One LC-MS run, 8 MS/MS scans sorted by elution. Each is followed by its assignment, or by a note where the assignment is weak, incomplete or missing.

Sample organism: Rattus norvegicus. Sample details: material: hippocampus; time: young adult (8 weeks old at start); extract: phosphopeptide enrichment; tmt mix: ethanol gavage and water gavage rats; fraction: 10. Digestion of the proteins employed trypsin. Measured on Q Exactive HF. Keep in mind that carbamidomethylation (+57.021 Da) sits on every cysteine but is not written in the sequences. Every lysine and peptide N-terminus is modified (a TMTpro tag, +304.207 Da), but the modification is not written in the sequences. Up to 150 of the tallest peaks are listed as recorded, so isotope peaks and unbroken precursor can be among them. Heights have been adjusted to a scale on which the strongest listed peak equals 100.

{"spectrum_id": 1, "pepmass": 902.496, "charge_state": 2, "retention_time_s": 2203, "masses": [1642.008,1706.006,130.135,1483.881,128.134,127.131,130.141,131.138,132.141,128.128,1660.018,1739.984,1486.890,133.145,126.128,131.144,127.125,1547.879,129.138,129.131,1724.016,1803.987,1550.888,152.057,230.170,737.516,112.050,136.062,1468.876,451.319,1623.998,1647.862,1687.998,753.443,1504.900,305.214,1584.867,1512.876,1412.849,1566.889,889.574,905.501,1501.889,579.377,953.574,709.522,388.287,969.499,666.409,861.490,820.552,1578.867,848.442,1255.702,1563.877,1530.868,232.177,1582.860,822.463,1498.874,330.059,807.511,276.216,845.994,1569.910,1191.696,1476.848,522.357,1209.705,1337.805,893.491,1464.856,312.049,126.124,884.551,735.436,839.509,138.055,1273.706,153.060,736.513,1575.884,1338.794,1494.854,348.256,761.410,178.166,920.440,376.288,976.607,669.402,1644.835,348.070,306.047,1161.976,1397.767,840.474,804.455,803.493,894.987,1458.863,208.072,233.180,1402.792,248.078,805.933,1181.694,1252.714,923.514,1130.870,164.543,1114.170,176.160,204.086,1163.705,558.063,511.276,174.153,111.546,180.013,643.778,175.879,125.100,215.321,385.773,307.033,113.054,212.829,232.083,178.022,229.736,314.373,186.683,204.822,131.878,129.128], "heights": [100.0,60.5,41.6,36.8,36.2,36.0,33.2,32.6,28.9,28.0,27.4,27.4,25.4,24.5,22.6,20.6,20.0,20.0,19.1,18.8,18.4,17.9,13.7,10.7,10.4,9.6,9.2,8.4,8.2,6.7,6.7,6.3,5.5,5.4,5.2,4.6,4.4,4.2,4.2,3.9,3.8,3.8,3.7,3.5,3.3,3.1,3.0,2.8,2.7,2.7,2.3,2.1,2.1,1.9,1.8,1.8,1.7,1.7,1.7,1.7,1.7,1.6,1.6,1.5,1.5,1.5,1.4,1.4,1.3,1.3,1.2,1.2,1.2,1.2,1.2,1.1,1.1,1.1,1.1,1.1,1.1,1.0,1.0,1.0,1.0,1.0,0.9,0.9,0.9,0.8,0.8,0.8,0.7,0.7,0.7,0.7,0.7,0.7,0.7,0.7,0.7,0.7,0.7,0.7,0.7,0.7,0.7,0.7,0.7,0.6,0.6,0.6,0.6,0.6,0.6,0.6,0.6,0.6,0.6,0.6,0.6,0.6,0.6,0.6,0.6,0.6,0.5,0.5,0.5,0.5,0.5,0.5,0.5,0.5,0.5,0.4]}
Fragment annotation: y1 +K at 451.319; y2 +A at 522.357; y3 +G at 579.377; y4 +S at 666.409; y5 +S at 753.443; y6 +S[Phospho] at 920.440; b1 +K at 737.516; b2 +M[Oxidation] at 884.551; y5-H2O at 735.436; y6-H3PO4 at 822.463; y7-H3PO4 at 969.499; b2-CH4SO at 820.552; b3-H3PO4 at 953.574; b7-H3PO4 at 1255.702; a1 at 709.522; precursor-H2O 2+ at 893.491; precursor at 1803.987; whole tag at 305.214; reporter at 126.124; reporter at 126.128; reporter at 127.125; reporter at 127.131; reporter at 128.128; reporter at 128.134; reporter at 129.128; reporter at 129.131; reporter at 129.138; reporter at 130.135; reporter at 130.141; reporter at 131.138; reporter at 131.144; reporter at 132.141; reporter at 133.145
First choice: KM[Oxidation]S[Phospho]SSGAK
Assignment confidence: 90%
Runners-up: n/a

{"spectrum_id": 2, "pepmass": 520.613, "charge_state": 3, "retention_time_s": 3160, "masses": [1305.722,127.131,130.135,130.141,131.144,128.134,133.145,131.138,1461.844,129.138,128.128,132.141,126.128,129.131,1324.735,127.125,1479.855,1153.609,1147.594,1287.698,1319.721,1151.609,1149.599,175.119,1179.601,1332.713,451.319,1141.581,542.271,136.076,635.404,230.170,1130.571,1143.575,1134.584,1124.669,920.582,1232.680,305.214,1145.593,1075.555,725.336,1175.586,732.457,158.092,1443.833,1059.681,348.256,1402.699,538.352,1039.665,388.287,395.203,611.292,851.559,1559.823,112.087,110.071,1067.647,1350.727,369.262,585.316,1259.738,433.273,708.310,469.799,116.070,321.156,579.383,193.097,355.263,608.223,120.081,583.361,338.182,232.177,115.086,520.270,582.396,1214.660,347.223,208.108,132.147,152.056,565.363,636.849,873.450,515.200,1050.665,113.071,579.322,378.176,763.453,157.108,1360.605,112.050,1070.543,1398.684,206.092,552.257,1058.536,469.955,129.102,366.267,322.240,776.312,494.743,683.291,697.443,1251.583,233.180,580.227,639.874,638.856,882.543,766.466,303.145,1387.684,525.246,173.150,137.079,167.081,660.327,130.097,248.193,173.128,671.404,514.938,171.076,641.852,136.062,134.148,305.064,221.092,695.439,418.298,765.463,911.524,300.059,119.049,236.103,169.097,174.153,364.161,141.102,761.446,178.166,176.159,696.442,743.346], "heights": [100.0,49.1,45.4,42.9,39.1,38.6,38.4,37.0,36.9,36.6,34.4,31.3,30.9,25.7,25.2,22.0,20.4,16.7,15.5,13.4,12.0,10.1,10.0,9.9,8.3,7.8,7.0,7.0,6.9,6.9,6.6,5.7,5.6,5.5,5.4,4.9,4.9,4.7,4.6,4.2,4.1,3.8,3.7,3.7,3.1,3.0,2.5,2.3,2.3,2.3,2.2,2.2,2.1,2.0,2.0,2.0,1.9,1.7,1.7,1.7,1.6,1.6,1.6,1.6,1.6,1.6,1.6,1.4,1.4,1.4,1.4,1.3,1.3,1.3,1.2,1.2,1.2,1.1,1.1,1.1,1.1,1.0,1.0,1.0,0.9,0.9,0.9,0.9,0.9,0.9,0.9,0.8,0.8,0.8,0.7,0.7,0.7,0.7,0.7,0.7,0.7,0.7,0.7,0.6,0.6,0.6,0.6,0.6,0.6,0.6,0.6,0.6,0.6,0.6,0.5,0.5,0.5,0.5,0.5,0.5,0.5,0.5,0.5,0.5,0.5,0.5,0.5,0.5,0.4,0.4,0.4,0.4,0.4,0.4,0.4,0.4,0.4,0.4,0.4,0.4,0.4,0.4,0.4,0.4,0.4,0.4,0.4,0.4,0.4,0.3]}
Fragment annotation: y1 +R at 175.119; y2 +Y at 338.182; y3 +G at 395.203; y4 +F at 542.271; b1 2+ +K at 369.262; b2 +N at 851.559; y1-H2O at 157.108; y1-NH3 at 158.092; y2-NH3 at 321.156; y3-NH3 at 378.176; y4-NH3 at 525.246; y5-H3PO4 at 611.292; y6-H3PO4 at 725.336; b3-H3PO4 at 920.582; b4-H3PO4 at 1067.647; b5-H3PO4 at 1124.669; precursor-NH3 3+ at 514.938; precursor at 1559.823; immonium R-NH3 at 112.087; immonium F at 120.081; immonium Y at 136.076; whole tag at 305.214; reporter at 126.128; reporter at 127.125; reporter at 127.131; reporter at 128.128; reporter at 128.134; reporter at 129.131; reporter at 129.138; reporter at 130.135; reporter at 130.141; reporter at 131.138; reporter at 131.144; reporter at 132.141; reporter at 132.147; reporter at 133.145; reporter at 134.148; immonium Y isotope at 137.079
First choice: KNS[Phospho]FGYR
Assignment confidence: 98%
Runners-up: n/a

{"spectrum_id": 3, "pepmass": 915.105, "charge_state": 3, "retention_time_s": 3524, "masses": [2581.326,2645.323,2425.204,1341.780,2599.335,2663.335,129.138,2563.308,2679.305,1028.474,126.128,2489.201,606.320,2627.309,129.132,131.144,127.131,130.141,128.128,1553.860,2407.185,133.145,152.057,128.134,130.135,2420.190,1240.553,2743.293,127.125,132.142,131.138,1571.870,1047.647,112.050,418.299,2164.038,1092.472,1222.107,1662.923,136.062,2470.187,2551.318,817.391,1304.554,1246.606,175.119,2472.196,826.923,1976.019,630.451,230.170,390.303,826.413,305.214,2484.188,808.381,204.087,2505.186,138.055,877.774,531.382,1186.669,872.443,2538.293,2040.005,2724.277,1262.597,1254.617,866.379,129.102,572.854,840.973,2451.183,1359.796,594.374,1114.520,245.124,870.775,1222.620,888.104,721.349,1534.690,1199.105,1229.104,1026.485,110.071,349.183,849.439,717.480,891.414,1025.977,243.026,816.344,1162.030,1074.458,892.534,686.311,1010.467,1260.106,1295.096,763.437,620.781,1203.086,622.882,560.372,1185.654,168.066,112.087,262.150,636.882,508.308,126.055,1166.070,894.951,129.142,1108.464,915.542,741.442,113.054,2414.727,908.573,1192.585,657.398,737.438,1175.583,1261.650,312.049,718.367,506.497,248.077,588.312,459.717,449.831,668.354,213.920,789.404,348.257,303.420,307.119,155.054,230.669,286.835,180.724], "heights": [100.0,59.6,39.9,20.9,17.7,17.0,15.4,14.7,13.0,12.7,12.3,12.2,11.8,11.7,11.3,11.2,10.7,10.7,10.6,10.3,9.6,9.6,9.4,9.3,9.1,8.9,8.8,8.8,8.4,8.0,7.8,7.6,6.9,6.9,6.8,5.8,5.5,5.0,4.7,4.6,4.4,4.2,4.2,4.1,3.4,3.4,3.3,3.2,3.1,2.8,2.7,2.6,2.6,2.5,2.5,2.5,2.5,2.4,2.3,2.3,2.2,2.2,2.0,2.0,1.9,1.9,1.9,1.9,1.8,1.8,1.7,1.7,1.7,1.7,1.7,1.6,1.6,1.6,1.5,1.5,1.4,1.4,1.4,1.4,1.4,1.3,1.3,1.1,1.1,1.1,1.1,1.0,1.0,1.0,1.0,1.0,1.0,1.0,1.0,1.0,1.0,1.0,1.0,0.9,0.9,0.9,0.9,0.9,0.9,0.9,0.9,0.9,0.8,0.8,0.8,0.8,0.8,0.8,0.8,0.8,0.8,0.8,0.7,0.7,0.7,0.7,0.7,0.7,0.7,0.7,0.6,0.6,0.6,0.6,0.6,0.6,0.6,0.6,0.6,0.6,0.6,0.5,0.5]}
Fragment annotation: y1 +R at 175.119; y2 +S at 262.150; y3 +S at 349.183; y6 +ASV at 606.320; y7 +D at 721.349; y8 +S at 808.381; y10 +HM[Oxidation] at 1092.472; y12 +PD at 1304.554; b1 +I at 418.299; b2 +L at 531.382; b3 +V at 630.451; b4 +S at 717.480; b7 +SSR at 1047.647; b8 2+ +P at 572.854; b9 2+ +Q at 636.882; b13 2+ at 894.951; y2-NH3 at 245.124; y6-H2O at 588.312; y9-CH4SO at 891.414; y10-CH4SO at 1028.474; y10-H2O at 1074.458; y12-CH4SO at 1240.553; y21-H3PO4 2+ at 1114.520; b10-H3PO4 at 1341.780; b12-H3PO4 at 1553.860; b16-H3PO4 at 2040.005; b20-H3PO4 2+ at 1192.585; b21-CH4SO at 2505.186; a1 at 390.303; precursor at 2743.293; immonium H at 110.071; immonium R-NH3 at 112.087; whole tag at 305.214; reporter at 126.128; reporter at 127.125; reporter at 127.131; reporter at 128.128; reporter at 128.134; reporter at 129.132; reporter at 129.138; reporter at 129.142; reporter at 130.135; reporter at 130.141; reporter at 131.138; reporter at 131.144; reporter at 132.142; reporter at 133.145
First choice: ILVSSSRPQS[Phospho]PDHM[Oxidation]SDASVSSR
Assignment confidence: 99%
Runners-up: n/a

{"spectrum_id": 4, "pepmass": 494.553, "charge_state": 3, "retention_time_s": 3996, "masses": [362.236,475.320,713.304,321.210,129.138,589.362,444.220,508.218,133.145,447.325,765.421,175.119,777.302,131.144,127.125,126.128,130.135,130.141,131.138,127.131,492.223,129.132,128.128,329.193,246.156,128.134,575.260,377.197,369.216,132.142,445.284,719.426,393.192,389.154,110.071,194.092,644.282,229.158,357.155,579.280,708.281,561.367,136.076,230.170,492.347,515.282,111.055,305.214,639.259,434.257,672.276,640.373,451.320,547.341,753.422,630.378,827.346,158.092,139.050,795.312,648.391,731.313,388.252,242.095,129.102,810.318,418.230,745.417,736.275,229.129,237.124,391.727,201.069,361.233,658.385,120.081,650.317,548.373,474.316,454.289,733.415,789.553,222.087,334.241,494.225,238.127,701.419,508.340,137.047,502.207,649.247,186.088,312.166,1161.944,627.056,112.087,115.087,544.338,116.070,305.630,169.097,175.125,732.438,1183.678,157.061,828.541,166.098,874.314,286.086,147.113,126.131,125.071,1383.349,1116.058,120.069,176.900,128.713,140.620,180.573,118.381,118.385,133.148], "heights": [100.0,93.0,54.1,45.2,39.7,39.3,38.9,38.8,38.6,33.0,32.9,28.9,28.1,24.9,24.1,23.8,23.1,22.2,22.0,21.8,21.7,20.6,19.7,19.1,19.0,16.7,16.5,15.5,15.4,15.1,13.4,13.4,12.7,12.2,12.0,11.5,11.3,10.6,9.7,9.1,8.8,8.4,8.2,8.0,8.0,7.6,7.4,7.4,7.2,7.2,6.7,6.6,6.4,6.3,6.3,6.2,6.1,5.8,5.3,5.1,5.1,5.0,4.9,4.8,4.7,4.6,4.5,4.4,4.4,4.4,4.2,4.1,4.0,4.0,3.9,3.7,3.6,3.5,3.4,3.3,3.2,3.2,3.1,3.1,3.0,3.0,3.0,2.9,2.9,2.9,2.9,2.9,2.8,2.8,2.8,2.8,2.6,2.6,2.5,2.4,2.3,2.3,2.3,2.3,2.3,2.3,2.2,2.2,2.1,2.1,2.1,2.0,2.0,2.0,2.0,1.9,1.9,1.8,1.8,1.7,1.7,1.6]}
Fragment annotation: y1 +R at 175.119; y2 +A at 246.156; y3 +M[Oxidation] at 393.192; y4 +D at 508.218; y5 +M at 639.259; b1 +G at 362.236; b2 +L at 475.320; b3 +N at 589.362; y1-NH3 at 158.092; y2-NH3 at 229.129; y3-CH4SO at 329.193; y4-CH4SO at 444.220; y5-CH4SO at 575.260; y6-H3PO4 at 708.281; y7-H3PO4 at 795.312; b4-H2O at 658.385; b5-H3PO4 at 745.417; a1 at 334.241; a2 at 447.325; a3 at 561.367; immonium R-NH3 at 112.087; whole tag at 305.214; reporter at 126.128; reporter at 126.131; reporter at 127.125; reporter at 127.131; reporter at 128.128; reporter at 128.134; reporter at 129.132; reporter at 129.138; reporter at 130.135; reporter at 130.141; reporter at 131.138; reporter at 131.144; reporter at 132.142; reporter at 133.145; reporter at 133.148
First choice: GLNSS[Phospho]MDM[Oxidation]AR
Assignment confidence: 70%
Runners-up: GLNS[Phospho]SM[Oxidation]DMAR (20%); GLNS[Phospho]SMDM[Oxidation]AR (10%)

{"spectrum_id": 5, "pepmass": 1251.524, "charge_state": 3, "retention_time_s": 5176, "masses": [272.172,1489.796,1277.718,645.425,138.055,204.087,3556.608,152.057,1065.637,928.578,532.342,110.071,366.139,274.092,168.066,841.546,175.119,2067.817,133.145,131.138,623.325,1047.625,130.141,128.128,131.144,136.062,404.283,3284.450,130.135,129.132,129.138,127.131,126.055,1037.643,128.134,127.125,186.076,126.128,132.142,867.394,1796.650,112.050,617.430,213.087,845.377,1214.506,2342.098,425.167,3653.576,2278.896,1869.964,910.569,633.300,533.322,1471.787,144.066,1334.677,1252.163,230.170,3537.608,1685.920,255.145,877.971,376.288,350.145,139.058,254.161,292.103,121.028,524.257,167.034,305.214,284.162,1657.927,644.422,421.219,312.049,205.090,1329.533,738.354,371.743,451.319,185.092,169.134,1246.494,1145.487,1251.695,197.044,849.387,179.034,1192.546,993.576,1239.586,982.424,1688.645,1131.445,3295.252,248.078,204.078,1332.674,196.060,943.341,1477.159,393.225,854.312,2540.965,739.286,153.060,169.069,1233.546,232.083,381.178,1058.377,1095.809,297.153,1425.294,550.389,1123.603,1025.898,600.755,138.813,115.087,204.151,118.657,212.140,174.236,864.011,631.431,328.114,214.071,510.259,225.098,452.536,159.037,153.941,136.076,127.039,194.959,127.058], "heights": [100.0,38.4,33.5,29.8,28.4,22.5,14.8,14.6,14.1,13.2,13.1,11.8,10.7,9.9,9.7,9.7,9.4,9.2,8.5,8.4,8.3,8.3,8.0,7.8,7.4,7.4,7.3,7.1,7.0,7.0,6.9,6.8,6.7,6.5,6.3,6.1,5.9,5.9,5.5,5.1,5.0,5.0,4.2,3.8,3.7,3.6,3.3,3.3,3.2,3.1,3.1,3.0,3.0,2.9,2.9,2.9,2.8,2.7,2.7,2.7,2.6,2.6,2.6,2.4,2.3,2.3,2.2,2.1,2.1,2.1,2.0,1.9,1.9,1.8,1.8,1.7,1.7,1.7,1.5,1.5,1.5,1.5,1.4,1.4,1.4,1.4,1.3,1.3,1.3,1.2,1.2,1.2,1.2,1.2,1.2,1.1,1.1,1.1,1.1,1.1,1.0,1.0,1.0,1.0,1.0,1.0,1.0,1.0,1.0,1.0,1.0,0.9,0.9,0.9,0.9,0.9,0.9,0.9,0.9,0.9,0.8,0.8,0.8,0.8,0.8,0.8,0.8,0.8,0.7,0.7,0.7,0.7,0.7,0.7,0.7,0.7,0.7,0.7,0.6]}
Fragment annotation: y1 +R at 175.119; y2 +P at 272.172; y4 +HD at 524.257; y5 +V at 623.325; y6 +D at 738.354; y7 +E at 867.394; y8 +D at 982.424; y9 +Y at 1145.487; b1 +V at 404.283; b2 +Q at 532.342; b3 +I at 645.425; b5 +PV at 841.546; b6 +S at 928.578; b7 +H at 1065.637; b7 2+ at 533.322; b9 +PD at 1277.718; b11 +PD at 1489.796; b13 +PV at 1685.920; y2-H2O at 254.161; y2-NH3 at 255.145; y7-H2O at 849.387; y10-H3PO4 at 1214.506; y11-H3PO4 at 1329.533; b6-H2O at 910.569; b7-H2O at 1047.625; b11-H2O at 1471.787; b14-H3PO4 2+ at 877.971; b15-H3PO4 at 1869.964; a1 at 376.288; a3 at 617.430; a7 at 1037.643; a13 at 1657.927; int. PD-CO at 185.092; int. PD at 213.087; int. SH at 225.098; int. PVS at 284.162; int. DPD at 328.114; int. HPD at 350.145; int. PVSH at 421.219; int. PDPD at 425.167; int. PVSHPD at 633.300; immonium H at 110.071; immonium Y at 136.076; whole tag at 305.214; reporter at 126.128; reporter at 127.125; reporter at 127.131; reporter at 128.128; reporter at 128.134; reporter at 129.132; reporter at 129.138; reporter at 130.135; reporter at 130.141; reporter at 131.138; reporter at 131.144; reporter at 132.142; reporter at 133.145
First choice: VQIPVSHPDPDPVS[Phospho]DNEDDS[Phospho]YDEDVHDPR
Assignment confidence: 99%
Runners-up: n/a

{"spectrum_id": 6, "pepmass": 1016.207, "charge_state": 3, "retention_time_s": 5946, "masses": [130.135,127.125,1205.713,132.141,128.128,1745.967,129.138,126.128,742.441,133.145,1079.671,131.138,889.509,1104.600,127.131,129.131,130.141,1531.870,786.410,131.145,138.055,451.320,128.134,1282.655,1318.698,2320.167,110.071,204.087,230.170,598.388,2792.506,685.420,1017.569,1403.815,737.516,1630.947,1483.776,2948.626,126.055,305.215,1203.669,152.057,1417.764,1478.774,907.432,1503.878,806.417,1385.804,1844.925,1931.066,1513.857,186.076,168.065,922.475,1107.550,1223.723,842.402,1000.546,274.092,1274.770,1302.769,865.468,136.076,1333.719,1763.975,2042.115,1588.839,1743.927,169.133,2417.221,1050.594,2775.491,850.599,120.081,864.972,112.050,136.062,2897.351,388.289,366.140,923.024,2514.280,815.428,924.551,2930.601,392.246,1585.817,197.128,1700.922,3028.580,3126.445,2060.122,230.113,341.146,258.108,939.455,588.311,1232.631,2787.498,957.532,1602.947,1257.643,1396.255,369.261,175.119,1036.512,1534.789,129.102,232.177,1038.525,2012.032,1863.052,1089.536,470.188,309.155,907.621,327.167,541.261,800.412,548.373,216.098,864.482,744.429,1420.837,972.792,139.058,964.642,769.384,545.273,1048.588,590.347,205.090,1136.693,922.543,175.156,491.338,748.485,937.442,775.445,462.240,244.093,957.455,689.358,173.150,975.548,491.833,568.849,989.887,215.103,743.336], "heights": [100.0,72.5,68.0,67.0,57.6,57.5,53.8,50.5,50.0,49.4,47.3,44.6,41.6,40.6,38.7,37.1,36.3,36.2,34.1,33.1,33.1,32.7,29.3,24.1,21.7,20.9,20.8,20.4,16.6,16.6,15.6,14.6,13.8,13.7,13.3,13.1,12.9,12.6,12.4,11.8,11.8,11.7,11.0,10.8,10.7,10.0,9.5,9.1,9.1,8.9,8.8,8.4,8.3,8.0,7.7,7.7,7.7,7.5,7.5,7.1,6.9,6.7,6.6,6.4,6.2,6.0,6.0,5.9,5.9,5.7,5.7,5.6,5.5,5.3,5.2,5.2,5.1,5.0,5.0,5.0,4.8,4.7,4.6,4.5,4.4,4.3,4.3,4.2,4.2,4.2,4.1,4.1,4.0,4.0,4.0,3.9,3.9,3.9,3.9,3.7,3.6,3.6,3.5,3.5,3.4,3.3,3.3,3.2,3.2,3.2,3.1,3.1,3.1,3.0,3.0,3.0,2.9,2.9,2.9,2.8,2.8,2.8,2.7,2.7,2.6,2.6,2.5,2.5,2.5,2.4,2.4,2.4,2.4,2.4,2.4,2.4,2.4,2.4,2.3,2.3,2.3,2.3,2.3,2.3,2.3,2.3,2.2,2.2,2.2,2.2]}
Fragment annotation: y1 +K at 451.320; y2 +F at 598.388; y3 +S at 685.420; y4 +G at 742.441; y5 +F at 889.509; y7 +SQ at 1104.600; y8 +V at 1203.669; y9 +D at 1318.698; y10 +V at 1417.764; y13 +PTQ at 1743.927; b1 +K at 737.516; b1 2+ at 369.261; b2 +L at 850.599; b3 +G at 907.621; b4 +G at 964.642; b5 +D at 1079.671; b6 +G at 1136.693; b6 2+ at 568.849; b10 2+ at 815.428; b12 2+ +VD at 922.475; y6-NH3 at 1000.546; b7-H3PO4 at 1205.713; b8-H3PO4 at 1302.769; b9-H3PO4 at 1403.815; b9-H2O at 1483.776; b10-H3PO4 at 1531.870; b10-H2O 2+ at 806.417; b11-H3PO4 at 1630.947; b12-H3PO4 at 1745.967; b13-H3PO4 2+ at 923.024; b14-H2O at 2012.032; b15-H3PO4 at 2060.122; int. VD at 215.103; int. SQ at 216.098; int. TQ at 230.113; int. PTQ-H2O at 309.155; int. PTQ at 327.167; int. PTQVD at 541.261; immonium F at 120.081; whole tag at 305.215; reporter at 126.128; reporter at 127.125; reporter at 127.131; reporter at 128.128; reporter at 128.134; reporter at 129.131; reporter at 129.138; reporter at 130.135; reporter at 130.141; reporter at 131.138; reporter at 131.145; reporter at 132.141; reporter at 133.145
First choice: KLGGDGS[Phospho]PTQVDVSQFGSFK
Assignment confidence: 90%
Runners-up: KLGGDGSPT[Phospho]QVDVSQFGSFK (5%)

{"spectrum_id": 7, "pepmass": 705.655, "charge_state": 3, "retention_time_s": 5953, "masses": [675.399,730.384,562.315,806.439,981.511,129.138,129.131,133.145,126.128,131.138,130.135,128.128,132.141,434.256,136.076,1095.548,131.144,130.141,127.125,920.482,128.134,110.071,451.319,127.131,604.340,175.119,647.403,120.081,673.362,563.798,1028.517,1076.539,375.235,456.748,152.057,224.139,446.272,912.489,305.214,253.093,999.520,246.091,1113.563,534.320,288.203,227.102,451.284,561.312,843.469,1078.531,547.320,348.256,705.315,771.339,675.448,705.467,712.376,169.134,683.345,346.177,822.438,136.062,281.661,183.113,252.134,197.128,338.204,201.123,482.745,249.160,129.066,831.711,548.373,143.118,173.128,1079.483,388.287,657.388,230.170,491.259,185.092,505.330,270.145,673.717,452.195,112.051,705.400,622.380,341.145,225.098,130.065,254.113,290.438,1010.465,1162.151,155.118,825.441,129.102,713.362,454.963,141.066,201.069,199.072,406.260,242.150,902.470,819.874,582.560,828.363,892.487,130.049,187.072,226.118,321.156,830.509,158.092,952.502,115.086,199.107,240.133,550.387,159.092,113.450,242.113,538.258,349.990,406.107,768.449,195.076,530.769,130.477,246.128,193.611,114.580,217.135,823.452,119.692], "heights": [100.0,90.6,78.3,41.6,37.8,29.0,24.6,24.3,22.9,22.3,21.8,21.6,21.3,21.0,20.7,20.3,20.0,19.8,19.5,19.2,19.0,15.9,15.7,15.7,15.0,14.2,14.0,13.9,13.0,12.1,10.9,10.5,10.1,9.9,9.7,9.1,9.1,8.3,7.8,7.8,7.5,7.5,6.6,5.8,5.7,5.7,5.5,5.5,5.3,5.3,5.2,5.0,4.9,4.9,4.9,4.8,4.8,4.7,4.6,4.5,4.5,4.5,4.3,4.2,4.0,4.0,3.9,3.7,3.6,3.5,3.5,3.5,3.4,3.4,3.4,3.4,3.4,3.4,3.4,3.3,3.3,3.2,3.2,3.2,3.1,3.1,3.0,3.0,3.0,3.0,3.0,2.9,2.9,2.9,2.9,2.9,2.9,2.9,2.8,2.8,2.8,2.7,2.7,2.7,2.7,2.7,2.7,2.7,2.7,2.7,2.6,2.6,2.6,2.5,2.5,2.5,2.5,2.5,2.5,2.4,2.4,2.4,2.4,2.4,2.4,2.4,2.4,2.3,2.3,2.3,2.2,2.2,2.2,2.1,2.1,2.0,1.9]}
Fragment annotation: y1 +R at 175.119; y2 +L at 288.203; y3 +S at 375.235; y4 +A at 446.272; y5 +T at 547.320; y6 +G at 604.340; y7 +S[Phospho] at 771.339; y8 +G at 828.363; b1 +E at 434.256; b2 +Q at 562.315; b3 +L at 675.399; b4 +M at 806.439; b5 +N at 920.482; y1-NH3 at 158.092; y7-H3PO4 at 673.362; y8-H3PO4 at 730.384; y9-H3PO4 at 843.469; y10-H3PO4 at 1010.465; b3-H2O at 657.388; b5-H2O at 902.470; b7-H3PO4 at 1076.539; a1 at 406.260; a2 at 534.320; a3 at 647.403; a5 at 892.487; int. SL-CO at 173.128; int. SL-H2O at 183.113; int. SL at 201.123; int. QL at 242.150; int. MN at 246.091; whole tag at 305.214; reporter at 126.128; reporter at 127.125; reporter at 127.131; reporter at 128.128; reporter at 128.134; reporter at 129.131; reporter at 129.138; reporter at 130.135; reporter at 130.141; reporter at 131.138; reporter at 131.144; reporter at 132.141; reporter at 133.145
First choice: EQLMNSS[Phospho]LGS[Phospho]GTASLR
Assignment confidence: 80%
Runners-up: EQLMNS[Phospho]SLGS[Phospho]GTASLR (15%)

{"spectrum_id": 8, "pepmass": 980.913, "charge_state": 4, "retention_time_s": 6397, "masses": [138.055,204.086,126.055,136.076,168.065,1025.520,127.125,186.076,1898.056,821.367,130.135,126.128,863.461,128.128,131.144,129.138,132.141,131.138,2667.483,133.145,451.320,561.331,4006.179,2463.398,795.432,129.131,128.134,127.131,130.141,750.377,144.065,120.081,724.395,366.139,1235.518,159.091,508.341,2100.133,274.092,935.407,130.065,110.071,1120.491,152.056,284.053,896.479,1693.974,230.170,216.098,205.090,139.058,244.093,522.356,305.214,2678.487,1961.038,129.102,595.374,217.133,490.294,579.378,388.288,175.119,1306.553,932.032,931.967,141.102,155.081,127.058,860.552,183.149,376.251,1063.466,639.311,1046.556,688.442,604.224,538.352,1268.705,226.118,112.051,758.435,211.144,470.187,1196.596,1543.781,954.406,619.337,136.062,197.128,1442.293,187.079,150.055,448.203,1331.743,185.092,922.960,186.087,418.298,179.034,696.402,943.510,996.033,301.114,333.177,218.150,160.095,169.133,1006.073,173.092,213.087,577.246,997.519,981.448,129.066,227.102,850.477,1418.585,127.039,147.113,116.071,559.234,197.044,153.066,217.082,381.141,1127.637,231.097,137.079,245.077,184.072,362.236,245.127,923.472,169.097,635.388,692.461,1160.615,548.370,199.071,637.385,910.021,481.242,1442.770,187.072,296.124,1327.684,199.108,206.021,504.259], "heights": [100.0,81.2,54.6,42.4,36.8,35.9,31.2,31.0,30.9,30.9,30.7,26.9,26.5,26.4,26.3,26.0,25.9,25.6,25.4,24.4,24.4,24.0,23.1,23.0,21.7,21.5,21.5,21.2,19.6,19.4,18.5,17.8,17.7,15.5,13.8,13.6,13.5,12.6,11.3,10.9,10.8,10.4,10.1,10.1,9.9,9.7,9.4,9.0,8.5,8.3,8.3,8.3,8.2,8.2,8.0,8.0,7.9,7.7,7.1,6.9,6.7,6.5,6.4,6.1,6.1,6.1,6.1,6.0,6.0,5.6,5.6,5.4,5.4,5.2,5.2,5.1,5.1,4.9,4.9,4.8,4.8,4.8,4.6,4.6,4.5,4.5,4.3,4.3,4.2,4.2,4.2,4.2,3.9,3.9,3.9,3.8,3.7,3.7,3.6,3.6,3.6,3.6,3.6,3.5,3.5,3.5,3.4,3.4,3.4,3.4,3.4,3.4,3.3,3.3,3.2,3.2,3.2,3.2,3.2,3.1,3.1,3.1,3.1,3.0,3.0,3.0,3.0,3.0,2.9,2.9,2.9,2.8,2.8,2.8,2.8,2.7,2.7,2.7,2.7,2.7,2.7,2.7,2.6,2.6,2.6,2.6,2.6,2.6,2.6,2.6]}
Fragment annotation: -
First choice: unknown